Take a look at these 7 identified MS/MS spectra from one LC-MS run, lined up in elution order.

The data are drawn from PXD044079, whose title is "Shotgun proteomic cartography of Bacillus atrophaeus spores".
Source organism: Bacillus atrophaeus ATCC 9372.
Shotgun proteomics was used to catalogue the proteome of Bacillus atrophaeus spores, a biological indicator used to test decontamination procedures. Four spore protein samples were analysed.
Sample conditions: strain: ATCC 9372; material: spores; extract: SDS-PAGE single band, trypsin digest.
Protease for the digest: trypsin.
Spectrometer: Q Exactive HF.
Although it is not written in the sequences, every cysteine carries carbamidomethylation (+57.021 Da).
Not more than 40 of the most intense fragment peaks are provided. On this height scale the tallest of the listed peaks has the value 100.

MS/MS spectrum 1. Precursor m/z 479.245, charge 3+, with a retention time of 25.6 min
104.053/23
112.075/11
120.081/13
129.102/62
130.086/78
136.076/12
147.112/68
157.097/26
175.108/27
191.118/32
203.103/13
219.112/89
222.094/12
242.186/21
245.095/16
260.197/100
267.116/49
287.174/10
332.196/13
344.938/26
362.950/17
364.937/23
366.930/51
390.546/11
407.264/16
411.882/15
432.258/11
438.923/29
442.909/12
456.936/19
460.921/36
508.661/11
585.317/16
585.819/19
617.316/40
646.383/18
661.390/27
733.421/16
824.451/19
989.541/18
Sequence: TTPM[Oxidation]ANASTIERK
Match probability: 99%
Other candidates: none found
Protein: Large ribosomal subunit protein uL13 (rplM, A0ABM5M3W6) | Taxon: Bacillus atrophaeus
Assignments: 104.053 = imm M, 129.102 = y(1)-H2O, 130.086 = y(1)-NH3, 147.112 = y(1), 175.108 = a(2), 203.103 = b(2), 411.882 = y(11)+++, 432.258 = y(3), 585.317 = y(11)-CH4SO++, 585.819 = y(11)-CH4SO++ iso1, 617.316 = y(11)++, 646.383 = y(5), 733.421 = y(6), 989.541 = y(9)

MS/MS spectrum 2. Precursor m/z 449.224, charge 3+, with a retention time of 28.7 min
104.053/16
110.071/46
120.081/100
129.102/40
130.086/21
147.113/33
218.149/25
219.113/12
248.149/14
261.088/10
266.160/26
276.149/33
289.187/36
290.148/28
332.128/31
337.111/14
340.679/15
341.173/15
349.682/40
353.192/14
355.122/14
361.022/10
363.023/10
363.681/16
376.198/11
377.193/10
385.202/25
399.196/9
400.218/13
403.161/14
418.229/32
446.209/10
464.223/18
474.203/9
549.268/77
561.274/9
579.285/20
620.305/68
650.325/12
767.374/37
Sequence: HKSPEFAMEAAK
Match probability: 99%
Other candidates: none found
Protein: Phosphoglucomutase (BATR1942_02255, A0ABN3Z9K5) | Taxon: Bacillus atrophaeus
Assignments: 104.053 = imm M, 110.071 = imm H, 120.081 = imm F, 129.102 = y(1)-H2O, 130.086 = y(1)-NH3, 147.113 = y(1), 218.149 = y(2), 219.113 = internal FA, 248.149 = b(2)-H2O, 261.088 = internal ME, 266.160 = b(2), 289.187 = y(3), 290.148 = b(5)++, 332.128 = internal AME, 353.192 = b(3), 363.681 = b(6)++, 399.196 = b(7)++, 400.218 = y(4)-H2O, 403.161 = internal AMEA, 418.229 = y(4), 549.268 = y(5), 561.274 = b(5)-H2O, 579.285 = b(5), 620.305 = y(6), 767.374 = y(7)

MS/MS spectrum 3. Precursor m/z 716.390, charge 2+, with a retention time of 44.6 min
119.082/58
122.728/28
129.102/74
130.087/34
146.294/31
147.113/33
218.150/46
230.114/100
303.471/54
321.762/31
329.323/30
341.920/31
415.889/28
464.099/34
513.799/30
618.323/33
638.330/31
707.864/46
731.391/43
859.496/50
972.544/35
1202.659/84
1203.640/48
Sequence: TQTEIKIAEAEAK
Match probability: 90%
Other candidates: none found
Protein: Band 7 domain-containing protein (BATR1942_06930, A0ABM5LX77) | Taxon: Bacillus atrophaeus
Assignments: 129.102 = y(1)-H2O, 130.087 = y(1)-NH3, 147.113 = y(1), 218.150 = y(2), 230.114 = b(2), 707.864 = parent-NH3++, 731.391 = y(7), 859.496 = y(8), 1202.659 = y(11)

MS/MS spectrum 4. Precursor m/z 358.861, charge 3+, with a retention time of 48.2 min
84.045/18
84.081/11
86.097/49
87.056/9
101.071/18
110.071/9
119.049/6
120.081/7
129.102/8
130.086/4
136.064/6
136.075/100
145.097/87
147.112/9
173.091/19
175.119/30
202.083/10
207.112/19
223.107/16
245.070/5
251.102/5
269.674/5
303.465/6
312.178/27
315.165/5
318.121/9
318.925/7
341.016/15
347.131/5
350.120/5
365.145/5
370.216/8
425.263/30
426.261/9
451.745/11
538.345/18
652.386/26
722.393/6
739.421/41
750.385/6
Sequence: TAYSNLLHR
Match probability: 99%
Other candidates: none found
Protein: Cysteine--tRNA ligase (cysS, A0ABM5M3E5) | Taxon: Bacillus atrophaeus
Assignments: 86.097 = imm L/I, 87.056 = imm N, 110.071 = imm H, 136.075 = imm Y, 145.097 = a(2), 173.091 = b(2), 175.119 = y(1), 202.083 = internal SN, 223.107 = internal YS-CO, 251.102 = internal YS, 269.674 = y(4)++, 312.178 = y(2), 315.165 = internal SNL, 365.145 = internal YSN, 370.216 = y(6)++, 425.263 = y(3), 451.745 = y(7)++, 538.345 = y(4), 652.386 = y(5), 722.393 = y(6)-NH3, 739.421 = y(6)

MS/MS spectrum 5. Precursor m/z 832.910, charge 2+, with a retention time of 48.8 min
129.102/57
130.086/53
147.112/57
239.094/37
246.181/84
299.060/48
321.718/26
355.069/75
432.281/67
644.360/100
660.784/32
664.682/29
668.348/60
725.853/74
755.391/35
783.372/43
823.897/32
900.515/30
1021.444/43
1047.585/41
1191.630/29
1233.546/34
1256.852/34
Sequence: VDDGSGSFKQPDSVVK
Match probability: 99%
Other candidates: none found
Protein: Peptidoglycan glycosyltransferase (Penicillin-binding proteins 1A and 1B) (BATR1942_09020, A0ABN3ZBA4) | Taxon: Bacillus atrophaeus
Assignments: 129.102 = y(1)-H2O, 130.086 = y(1)-NH3, 147.112 = y(1), 246.181 = y(2), 432.281 = y(4), 644.360 = y(6), 660.784 = b(13)++, 668.348 = y(13)++, 725.853 = y(14)++, 755.391 = y(7)-NH3, 783.372 = y(15)++, 823.897 = parent-H2O++, 900.515 = y(8), 1021.444 = b(10), 1047.585 = y(9), 1191.630 = y(11), 1233.546 = b(12)

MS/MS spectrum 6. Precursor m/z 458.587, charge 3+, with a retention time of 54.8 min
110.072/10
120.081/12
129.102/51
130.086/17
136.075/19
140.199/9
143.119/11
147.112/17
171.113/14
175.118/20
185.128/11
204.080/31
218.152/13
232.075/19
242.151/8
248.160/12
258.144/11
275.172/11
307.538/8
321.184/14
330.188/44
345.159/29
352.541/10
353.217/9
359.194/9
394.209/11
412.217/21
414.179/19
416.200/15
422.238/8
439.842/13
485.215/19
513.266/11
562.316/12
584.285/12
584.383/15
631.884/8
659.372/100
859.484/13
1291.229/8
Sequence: CALAVSIPGKETK
Match probability: 99%
Other candidates: none found
Protein: dITP/XTP pyrophosphatase (BATR1942_11945, A0ABM5LZL1) | Taxon: Bacillus atrophaeus
Assignments: 129.102 = y(1)-H2O, 130.086 = y(1)-NH3, 143.119 = internal AV-CO, 147.112 = y(1), 171.113 = internal AV, 185.128 = internal AL, 204.080 = a(2), 232.075 = b(2), 248.160 = y(2), 258.144 = internal KE, 321.184 = y(6)-H2O++, 330.188 = y(6)++, 345.159 = b(3), 359.194 = y(3)-H2O, 412.217 = internal PGKE, 416.200 = b(4), 513.266 = internal PGKET, 562.316 = y(5), 584.285 = b(6)-H2O, 659.372 = y(6), 859.484 = y(8)

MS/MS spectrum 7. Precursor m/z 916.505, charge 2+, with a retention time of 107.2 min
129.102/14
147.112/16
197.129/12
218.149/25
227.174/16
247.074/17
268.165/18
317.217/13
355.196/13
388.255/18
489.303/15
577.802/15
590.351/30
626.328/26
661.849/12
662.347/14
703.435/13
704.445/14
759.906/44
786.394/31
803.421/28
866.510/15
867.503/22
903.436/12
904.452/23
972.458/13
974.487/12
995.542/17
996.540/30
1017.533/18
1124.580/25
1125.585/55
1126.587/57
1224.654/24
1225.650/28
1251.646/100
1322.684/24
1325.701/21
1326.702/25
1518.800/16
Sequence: LLSPVAPHLAEELWTR
Match probability: 90%
Other candidates: none found
Protein: Leucine--tRNA ligase (leuS, A0ABM5M0D6) | Taxon: Bacillus atrophaeus
Assignments: 227.174 = b(2), 268.165 = internal PVA, 355.196 = internal SPVA, 577.802 = y(9)++, 626.328 = y(10)++, 661.849 = y(11)++, 662.347 = y(11)++ iso1, 759.906 = y(13)++, 803.421 = y(14)++, 904.452 = y(7), 1017.533 = y(8), 1251.646 = y(10), 1322.684 = y(11), 1518.800 = y(13)
Probably co-isolated: MDNGSTVEEYITTAVAK (2+), giving 147.112 = y(1), 218.149 = y(2), 247.074 = b(2), 317.217 = y(3), 388.255 = y(4), 489.303 = y(5), 590.351 = y(6), 703.435 = y(7), 995.542 = y(9), 1124.580 = y(10)